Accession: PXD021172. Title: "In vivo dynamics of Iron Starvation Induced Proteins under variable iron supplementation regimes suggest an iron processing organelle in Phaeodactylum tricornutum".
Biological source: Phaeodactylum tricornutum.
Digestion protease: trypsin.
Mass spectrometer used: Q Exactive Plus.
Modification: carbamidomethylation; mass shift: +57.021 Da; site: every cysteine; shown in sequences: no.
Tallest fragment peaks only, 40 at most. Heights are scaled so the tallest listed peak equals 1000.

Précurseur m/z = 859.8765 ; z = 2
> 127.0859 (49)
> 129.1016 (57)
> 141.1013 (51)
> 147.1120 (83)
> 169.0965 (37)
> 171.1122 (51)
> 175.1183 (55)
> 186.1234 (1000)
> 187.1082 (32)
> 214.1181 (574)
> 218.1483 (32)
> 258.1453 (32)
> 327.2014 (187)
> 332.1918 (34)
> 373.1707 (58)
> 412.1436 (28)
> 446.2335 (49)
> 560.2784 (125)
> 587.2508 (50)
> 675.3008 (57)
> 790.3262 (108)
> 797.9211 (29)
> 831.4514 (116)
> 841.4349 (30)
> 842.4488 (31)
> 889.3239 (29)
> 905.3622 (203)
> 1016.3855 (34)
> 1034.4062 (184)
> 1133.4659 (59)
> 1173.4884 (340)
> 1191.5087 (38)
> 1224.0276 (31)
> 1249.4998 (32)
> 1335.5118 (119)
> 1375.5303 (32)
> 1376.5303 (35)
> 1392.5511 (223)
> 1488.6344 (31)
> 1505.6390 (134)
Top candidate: NVLGSDVEDDDNNNAK, 0.99
Modified residues: none
Elemental formula: C67H107N21O32
Calculated mass: 1717.7391 Da
Precursor error: -0.4 ppm
Explained intensity: 77%
Organism: Phaeodactylum tricornutum
Annotated peaks: {"147.11": "y1", "218.15": "y2", "332.19": "y3", "446.23": "y4", "560.28": "y5", "675.30": "y6", "790.33": "y7", "905.36": "y8", "1034.41": "y9", "1133.47": "y10", "1335.51": "y12", "1392.55": "y13", "1505.64": "y14", "214.12": "b2", "327.20": "b3", "129.10": "y1-18", "1016.39": "y9-18", "1375.53": "y13-17", "186.12": "a2", "171.11": "int. LG", "258.15": "int. LGS", "373.17": "int. LGSD", "1376.53": "y13-17 isotope"}